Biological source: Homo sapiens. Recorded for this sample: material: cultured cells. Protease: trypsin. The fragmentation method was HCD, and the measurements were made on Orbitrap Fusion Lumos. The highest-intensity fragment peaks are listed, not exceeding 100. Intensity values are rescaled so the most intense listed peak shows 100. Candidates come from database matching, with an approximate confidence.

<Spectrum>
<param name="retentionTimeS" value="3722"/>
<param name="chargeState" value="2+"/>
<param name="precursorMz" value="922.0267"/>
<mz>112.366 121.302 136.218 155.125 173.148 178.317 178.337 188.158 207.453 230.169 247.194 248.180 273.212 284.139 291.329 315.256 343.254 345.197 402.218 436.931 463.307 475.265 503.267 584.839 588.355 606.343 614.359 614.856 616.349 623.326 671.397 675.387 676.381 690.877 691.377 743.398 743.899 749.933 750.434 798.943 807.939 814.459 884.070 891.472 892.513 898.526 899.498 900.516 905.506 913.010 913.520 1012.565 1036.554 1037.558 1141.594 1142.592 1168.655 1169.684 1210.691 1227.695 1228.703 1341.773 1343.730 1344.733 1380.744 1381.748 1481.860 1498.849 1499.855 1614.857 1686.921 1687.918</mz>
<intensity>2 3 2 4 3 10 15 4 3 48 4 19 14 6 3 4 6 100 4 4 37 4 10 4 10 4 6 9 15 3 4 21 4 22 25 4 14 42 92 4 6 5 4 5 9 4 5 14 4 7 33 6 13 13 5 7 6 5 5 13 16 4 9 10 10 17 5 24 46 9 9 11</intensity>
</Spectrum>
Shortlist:
1. [TMT6plex]-N[Deamidated]GTLPWLRPDSK[TMT6plex] (high)
Calculated monoisotopic mass: 1842.0405 Da
Share of listed intensity explained: 53%
Bonds covered: 7 of 11
Protein match: S-adenosylmethionine synthase isoform type-2 (MAT2A, P31153)
Location: 170-181
Observed mass: 1842.039 Da
Peaks accounted for: [(230.169, "intact tag"), (284.139, "int. PW"), (345.197, "b1"), (402.218, "b2"), (463.307, "y2"), (475.265, "a3"), (503.267, "b3"), (584.839, "b8^2"), (588.355, "a4"), (614.359, "y8^2"), (614.856, "y8^2 iso1"), (616.349, "b4"), (675.387, "y4"), (690.877, "b10^2"), (691.377, "b10^2 iso1"), (749.933, "y11^2"), (814.459, "y5-NH3"), (913.520, "p-NH3^2"), (1012.565, "b7"), (1168.655, "b8"), (1227.695, "y8"), (1228.703, "y8 iso1"), (1380.744, "b10"), (1381.748, "b10 iso1"), (1498.849, "y11")]